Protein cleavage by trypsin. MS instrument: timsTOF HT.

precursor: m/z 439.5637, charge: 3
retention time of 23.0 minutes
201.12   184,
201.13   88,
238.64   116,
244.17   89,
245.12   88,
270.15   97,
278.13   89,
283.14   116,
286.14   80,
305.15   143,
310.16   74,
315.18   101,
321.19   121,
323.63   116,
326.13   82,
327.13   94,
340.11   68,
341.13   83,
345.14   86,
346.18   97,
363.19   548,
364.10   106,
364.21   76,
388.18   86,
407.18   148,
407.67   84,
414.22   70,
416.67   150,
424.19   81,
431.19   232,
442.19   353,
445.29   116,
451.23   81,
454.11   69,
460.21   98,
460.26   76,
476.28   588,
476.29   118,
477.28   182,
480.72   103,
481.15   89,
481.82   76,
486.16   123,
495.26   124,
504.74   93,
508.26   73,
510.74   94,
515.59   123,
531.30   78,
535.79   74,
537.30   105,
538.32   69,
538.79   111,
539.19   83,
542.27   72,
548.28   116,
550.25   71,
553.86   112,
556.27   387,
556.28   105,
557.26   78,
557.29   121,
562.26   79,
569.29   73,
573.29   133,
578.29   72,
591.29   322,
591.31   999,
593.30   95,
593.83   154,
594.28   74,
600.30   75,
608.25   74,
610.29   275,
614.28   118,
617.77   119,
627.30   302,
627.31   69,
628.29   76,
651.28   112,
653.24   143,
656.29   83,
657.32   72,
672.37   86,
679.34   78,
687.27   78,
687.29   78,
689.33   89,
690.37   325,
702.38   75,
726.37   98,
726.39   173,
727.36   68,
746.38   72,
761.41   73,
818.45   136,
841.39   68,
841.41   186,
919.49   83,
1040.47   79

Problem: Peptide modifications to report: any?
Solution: Nope.

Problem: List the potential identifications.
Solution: GKPDTGAVDITSR - 99%

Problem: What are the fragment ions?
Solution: 238.64 (y4 2+), 245.12 (y2-NH3), 286.14 (internal AVD), 305.15 (b7-H2O 2+), 345.14 (internal DTGA), 363.19 (y3), 442.19 (internal PDTGA), 476.28 (y4), 556.27 (b6), 557.29 (y11-H2O 2+), 573.29 (y5-H2O), 591.31 (y5), 610.29 (b7-NH3), 627.31 (b7), 672.37 (y6-H2O), 690.37 (y6), 726.37 (b8), 761.41 (y7), 818.45 (y8), 841.41 (b9), 919.49 (y9)

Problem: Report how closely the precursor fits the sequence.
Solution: With a calculated m/z of 439.5650, the error comes to -3.0 ppm.